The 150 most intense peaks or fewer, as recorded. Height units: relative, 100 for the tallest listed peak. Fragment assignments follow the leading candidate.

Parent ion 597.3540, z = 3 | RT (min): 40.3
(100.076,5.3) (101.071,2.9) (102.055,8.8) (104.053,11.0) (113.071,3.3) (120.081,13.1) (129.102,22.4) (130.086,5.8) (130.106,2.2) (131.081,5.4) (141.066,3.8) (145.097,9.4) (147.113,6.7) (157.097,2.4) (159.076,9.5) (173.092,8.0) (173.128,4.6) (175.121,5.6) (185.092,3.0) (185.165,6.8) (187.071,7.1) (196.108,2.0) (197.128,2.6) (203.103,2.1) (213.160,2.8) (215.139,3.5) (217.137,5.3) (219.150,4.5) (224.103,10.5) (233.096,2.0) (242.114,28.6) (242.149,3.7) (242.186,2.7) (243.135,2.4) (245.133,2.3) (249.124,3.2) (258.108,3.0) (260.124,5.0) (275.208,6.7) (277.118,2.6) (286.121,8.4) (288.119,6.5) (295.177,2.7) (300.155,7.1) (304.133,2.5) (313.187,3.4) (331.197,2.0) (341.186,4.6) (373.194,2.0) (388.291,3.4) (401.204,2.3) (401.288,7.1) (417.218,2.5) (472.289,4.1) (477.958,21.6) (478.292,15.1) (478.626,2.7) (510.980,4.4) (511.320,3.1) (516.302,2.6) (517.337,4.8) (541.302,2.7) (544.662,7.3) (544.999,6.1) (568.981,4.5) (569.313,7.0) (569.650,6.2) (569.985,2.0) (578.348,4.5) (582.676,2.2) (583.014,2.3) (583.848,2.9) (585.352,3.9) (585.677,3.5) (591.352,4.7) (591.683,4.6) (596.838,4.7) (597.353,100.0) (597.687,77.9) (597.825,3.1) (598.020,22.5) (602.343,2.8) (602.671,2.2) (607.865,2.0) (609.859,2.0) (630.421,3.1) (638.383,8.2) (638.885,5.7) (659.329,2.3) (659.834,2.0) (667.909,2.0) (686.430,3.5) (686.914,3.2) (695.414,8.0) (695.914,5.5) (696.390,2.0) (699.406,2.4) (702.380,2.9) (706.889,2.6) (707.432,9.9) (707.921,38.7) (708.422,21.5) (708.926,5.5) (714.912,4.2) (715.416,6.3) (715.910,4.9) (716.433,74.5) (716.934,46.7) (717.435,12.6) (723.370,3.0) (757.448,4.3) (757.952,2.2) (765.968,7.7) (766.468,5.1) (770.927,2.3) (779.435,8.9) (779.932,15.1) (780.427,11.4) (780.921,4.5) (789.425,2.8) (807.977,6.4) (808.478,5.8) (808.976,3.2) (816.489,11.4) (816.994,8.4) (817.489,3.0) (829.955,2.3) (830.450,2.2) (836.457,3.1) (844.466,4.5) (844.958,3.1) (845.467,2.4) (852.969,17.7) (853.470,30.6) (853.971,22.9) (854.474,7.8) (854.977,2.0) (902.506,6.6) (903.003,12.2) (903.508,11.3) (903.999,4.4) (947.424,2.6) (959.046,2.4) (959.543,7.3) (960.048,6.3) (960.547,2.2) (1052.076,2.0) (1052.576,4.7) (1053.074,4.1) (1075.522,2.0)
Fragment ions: 597.353: parent+++, 597.687: parent+++ isotope, 716.433: y11++, 716.934: y11++ isotope, 707.921: y11-NH3++, 242.114: b3-H2O+, 598.020: parent+++ 2nd isotope, 708.422: y11-NH3++ isotope, 120.081: immonium F, 717.435: y11++ 2nd isotope, 816.489: y13++, 707.432: y11-H2O++, 159.076: b2+, 816.994: y13++ isotope, 765.968: y12++, 544.662: y13+++, 401.288: y3+, 807.977: y13-NH3++, 544.999: y13+++ isotope, 808.478: y13-NH3++ isotope, 175.121: y1+, 708.926: y11-NH3++ 2nd isotope, 131.081: a2+, 766.468: y12++ isotope, 260.124: b3+, 591.352: parent-H2O+++, 591.683: parent-H2O+++ isotope, 341.186: b4-H2O+, 578.348: y14+++, 510.980: y12+++, 757.448: y12-NH3++, 141.066: b2-H2O+, 808.976: y13-NH3++ 2nd isotope, 817.489: y13++ 2nd isotope, 757.952: y12-NH3++ isotope, 667.909: y10++, 609.859: y9-NH3++
Sequence: GTTVPVLFRFRDLLR
Probability: 90%
Molecular formula: C83H136N24O20
Precursor mass error: +2.2 ppm
Matched intensity: 49%
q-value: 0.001
Measured neutral mass: 1789.040 Da
Order not shown by the fragments: V6-D12
Apparently also in the isolation window: ATMLQETTGELVFEVDRDANKIEIKK/5 at m/z 596.52, with 147.113: y1+, 173.092: b2+, 275.208: y2+, 304.133: b3+, 388.291: y3+, 417.218: b4+, 517.337: y4+, 630.421: y5+

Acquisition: The sample originates from Akkermansia muciniphila ATCC BAA-835. The digest was prepared with trypsin. Data were collected with HCD fragmentation on Orbitrap Exploris 480.